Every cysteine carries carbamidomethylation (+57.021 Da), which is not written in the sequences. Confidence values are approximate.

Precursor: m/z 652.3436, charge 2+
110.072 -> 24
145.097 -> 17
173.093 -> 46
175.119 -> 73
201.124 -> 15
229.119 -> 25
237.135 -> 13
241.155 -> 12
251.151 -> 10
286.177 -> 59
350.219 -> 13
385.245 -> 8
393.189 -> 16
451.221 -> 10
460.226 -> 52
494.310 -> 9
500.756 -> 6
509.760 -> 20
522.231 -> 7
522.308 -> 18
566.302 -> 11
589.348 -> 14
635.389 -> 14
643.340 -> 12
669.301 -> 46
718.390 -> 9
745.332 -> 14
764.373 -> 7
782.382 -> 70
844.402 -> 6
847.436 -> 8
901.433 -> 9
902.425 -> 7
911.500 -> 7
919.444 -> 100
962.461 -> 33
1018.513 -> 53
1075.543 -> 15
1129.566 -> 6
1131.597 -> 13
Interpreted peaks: 919.444 y6+; 175.119 y1+; 782.382 y5+; 286.177 b3+; 1018.513 y7+; 460.226 y6++; 173.093 b2+; 669.301 y4+; 110.072 immonium H; 509.760 y7++; 522.308 b5+; 145.097 a2+; 393.189 y2+; 635.389 b6+; 237.135 int. VH; 350.219 int. IVH; 1131.597 y8+; 643.340 precursor-H2O++; 566.302 y8++; 251.151 int. HL; 451.221 y6-H2O++; 494.310 a5+; 901.433 y6-H2O+; 385.245 b4+; 522.231 y3+; 911.500 b8+; 764.373 y5-H2O+; 902.425 y6-NH3+; 1129.566 b9+; 500.756 y7-H2O++
Possible peptides:
1) TAIVHLFEW(diox)R (0.90)
PTMs: dioxidation on W9 | Formula: C61H90N16O16 | Calculated mass: 1302.6721 Da | Precursor mass error: +0.4 ppm | Matched intensity: 83% | Bond coverage: 8 of 9 | From protein: Alpha-amylase (amy2a, Q6P5J0) | Protein positions: 26-35 | Precursor neutral mass: 1302.673 Da | Order not fixed by the main ion series: T1-A2

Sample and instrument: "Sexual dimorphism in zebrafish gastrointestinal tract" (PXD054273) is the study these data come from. Sample organism: Danio rerio. Sample conditions: material: gastrointestinal tract. Protease for the digest: trypsin. The instrument in this experiment was Q Exactive HF; ions were fragmented by HCD.